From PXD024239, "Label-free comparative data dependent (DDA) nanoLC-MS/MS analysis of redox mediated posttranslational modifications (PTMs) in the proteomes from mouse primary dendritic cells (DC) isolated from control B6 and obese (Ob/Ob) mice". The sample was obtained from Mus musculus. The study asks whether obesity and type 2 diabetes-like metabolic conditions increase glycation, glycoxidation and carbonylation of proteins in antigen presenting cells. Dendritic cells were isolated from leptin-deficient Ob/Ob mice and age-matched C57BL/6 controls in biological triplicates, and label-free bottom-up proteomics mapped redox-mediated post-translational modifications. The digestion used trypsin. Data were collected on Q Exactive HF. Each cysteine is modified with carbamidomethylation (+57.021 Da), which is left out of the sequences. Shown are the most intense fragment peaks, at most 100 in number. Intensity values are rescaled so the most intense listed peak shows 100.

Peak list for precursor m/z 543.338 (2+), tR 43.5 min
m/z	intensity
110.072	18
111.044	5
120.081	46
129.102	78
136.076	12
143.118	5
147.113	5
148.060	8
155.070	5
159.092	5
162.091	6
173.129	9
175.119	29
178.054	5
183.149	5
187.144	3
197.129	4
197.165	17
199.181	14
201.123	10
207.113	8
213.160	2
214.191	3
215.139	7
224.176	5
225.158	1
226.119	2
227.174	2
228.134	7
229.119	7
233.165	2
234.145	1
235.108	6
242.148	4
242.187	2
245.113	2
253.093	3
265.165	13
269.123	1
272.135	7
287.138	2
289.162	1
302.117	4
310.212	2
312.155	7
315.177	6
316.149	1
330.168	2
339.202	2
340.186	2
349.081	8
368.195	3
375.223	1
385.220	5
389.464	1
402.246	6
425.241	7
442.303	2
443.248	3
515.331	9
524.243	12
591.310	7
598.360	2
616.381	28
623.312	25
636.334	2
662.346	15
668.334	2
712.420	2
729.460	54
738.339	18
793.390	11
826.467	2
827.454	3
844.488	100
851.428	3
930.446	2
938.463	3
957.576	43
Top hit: KIDLTLLNR [confident, 99%]
Chemical formula: C48H88N14O14; Monoisotopic mass: 1084.6604 Da; Bonds covered: 8 of 8; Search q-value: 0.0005; Protein match: Pre-mRNA-processing-splicing factor 8 (Prpf8, Q99PV0); Residues: 987-995; Protein's organism: Mus musculus; Measured neutral mass: 1084.661 Da; Termini: one end was not made by the enzyme
What each peak is:
175.119 → y1
214.191 → a2
224.176 → b2-18
225.158 → b2-17
242.187 → b2
272.135 → y2-17
289.162 → y2
312.155 → int DLT-18
330.168 → int DLT
339.202 → b3-18
340.186 → b3-17
385.220 → y3-17
402.246 → y3
443.248 → int IDLT
515.331 → y4
598.360 → y5-18
616.381 → y5
729.460 → y6
827.454 → y7-17
844.488 → y7
957.576 → y8